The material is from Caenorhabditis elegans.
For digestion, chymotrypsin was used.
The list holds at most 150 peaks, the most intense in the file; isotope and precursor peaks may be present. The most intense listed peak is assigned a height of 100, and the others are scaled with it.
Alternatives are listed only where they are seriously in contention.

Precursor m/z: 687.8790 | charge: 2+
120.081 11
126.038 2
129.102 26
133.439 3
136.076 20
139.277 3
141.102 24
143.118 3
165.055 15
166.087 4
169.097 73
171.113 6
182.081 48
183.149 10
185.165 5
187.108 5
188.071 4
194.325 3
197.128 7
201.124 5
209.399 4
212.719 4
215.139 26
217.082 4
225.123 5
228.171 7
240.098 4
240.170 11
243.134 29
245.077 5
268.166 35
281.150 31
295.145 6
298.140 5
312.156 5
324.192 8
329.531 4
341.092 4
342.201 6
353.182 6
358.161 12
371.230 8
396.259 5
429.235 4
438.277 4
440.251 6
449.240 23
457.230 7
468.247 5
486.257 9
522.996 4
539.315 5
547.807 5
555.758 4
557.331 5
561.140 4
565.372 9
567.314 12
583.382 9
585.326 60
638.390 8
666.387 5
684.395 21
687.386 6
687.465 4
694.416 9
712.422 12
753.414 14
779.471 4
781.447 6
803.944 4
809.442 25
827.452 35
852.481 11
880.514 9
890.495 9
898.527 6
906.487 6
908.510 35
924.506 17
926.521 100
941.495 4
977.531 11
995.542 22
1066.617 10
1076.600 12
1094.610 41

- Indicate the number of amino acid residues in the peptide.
  The peptide has 12 residues.

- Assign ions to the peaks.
  136.076 -> immonium Y; 141.102 -> int PA-CO; 143.118 -> int AV-CO; 169.097 -> int PA; 171.113 -> int AV; 182.081 -> y(1); 197.128 -> int VP; 215.139 -> a(2); 217.082 -> int ED-CO; 225.123 -> b(2)-H2O; 228.171 -> int VK; 243.134 -> b(2); 245.077 -> int ED; 268.166 -> int VPA; 281.150 -> y(2); 312.156 -> int DVP; 324.192 -> b(3)-H2O; 342.201 -> b(3); 358.161 -> int LED; 371.230 -> int KLE; 449.240 -> y(4); 457.230 -> int LEDV; 486.257 -> int KLED; 547.807 -> b(10)^2; 565.372 -> b(5)-H2O; 583.382 -> b(5); 694.416 -> b(6)-H2O; 712.422 -> b(6); 809.442 -> b(7)-H2O; 827.452 -> b(7); 898.527 -> a(8); 908.510 -> b(8)-H2O; 926.521 -> b(8); 1066.617 -> a(10); 1076.600 -> b(10)-H2O; 1094.610 -> b(10)

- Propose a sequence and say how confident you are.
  {"ELVKLEDVPAVY": "99%"}

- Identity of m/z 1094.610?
  For m/z 1094.610, the assignment is b(10): the first 10 residues (ELVKLEDVPA), charge 1+.

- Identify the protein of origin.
  Alcohol dehydrogenase 1 (adh-1, Q17334), residues 320 to 331.

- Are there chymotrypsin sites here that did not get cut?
  Total missed: 2 (after L2 and L5).